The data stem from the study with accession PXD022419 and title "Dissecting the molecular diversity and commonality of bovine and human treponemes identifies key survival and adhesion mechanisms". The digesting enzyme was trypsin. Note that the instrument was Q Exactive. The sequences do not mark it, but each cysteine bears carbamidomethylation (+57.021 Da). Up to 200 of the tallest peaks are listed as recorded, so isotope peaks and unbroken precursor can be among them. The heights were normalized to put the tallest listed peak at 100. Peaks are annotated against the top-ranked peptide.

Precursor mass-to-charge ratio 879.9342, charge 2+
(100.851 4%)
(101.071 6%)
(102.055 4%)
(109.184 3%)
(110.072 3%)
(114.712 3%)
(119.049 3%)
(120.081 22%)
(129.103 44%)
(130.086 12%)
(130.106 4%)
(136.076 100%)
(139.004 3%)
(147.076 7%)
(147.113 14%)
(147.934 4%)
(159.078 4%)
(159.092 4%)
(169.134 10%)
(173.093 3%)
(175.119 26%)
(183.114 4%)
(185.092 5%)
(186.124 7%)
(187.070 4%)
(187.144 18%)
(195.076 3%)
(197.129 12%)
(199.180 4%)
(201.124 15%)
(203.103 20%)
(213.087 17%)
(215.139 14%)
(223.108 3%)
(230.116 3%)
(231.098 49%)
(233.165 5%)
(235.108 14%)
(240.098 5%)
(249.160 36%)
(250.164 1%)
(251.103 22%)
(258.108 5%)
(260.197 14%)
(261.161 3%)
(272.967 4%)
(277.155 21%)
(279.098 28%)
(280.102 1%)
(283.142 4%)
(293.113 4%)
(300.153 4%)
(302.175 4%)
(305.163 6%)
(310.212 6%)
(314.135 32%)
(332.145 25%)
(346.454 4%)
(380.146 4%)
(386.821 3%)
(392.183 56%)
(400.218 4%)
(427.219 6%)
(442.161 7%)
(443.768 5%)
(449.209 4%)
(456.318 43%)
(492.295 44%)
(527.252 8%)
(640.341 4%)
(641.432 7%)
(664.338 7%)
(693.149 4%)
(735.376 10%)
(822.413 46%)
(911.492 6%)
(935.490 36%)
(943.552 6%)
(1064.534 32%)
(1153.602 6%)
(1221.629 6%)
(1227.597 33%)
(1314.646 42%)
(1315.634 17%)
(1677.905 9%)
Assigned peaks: E immonium 102.06, F immonium 120.08, Y immonium 136.08, int. SA 159.08, y1 175.12, int. LS-H2O 183.11, int. DA 187.07, int. TL-CO 187.14, int. TL-H2O 197.13, int. LS 201.12, a2 203.10, b2-H2O 213.09, int. TL 215.14, int. SY-CO 223.11, b2 231.10, int. SY 251.10, int. YE 293.11, y2-NH3 305.16, b3-H2O 314.14, b3 332.15, int. SYE 380.15, b4-H2O 427.22, y4 492.30, y6 664.34, y7 735.38, y8 822.41, y9 935.49, y10 1064.53, y11 1227.60, y12 1314.65
Peptide candidates: {"TETLSYEISAGDAVFR": "99%"}
Calculated monoisotopic mass: 1757.8472 Da
Precursor error: +3.8 ppm
Bonds covered: 11 of 15
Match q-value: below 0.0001
Protein: DNA topoisomerase 1 (topA, A0AA87NPK7)
Residues: 397-412
Neutral mass: 1757.854 Da
Stretches of unproven order: T1-E2, G11-D12, A13-F15